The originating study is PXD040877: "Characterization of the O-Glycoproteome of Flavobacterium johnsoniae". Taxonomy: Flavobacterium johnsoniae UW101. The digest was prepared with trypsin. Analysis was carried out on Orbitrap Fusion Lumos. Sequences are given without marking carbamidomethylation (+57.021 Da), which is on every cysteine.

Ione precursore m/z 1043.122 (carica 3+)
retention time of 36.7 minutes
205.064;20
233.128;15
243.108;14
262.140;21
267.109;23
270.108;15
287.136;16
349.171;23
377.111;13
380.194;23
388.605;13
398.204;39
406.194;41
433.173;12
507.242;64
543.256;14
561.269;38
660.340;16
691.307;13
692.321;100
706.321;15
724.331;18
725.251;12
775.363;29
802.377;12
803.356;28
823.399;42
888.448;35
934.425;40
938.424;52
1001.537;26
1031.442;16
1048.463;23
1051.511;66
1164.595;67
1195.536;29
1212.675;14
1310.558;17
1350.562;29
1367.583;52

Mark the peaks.
internal GM(+15.99) = 205.064, a2 = 233.128, internal NQ = 243.108, y2 = 262.140, internal PGD = 270.108, internal GQT = 287.136, y3 = 349.171, internal M(+15.99)DN = 377.111, internal PGDK = 398.204, y4 = 406.194, b4 = 433.173, y5 = 507.242, b5-H2O = 543.256, b5 = 561.269, internal PGDKYV = 660.340, y7 = 692.321, b6-H2O = 706.321, b6 = 724.331, y8-H2O = 802.377, y8-NH3 = 803.356, b7 = 823.399, y9 = 934.425, b8 = 938.424, y10-NH3 = 1031.442, y10 = 1048.463, b9 = 1051.511, b10 = 1164.595, y11 = 1195.536, y12 = 1310.558, y13-NH3 = 1350.562, y13 = 1367.583

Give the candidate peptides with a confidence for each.
YPGDKYVDIIGM(+15.99)DNYGDFNNQGQTGSDK - near certain